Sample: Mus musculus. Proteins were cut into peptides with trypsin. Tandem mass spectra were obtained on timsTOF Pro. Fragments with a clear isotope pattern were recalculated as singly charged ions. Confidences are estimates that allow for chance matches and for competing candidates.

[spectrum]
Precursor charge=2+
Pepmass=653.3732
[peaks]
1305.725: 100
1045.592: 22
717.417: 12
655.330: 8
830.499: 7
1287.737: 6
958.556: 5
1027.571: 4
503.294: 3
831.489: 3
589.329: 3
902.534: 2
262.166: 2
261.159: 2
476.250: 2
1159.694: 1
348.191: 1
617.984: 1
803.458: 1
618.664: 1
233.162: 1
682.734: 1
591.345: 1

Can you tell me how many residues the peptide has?
10 amino acid residues.

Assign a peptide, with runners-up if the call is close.
FLSQIK[+86.0368]VQEK
How sure: good, 90%
Other candidates: none

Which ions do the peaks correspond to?
y5 717.417, y6 830.499, y7 958.556, y8 1045.592, b2 261.159, b3 348.191, b4 476.250, b5 589.329, b6 803.458, b7 902.534, y8-H2O 1027.571, a2 233.162

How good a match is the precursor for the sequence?
The computed m/z is 653.3743; the error is therefore -1.6 ppm.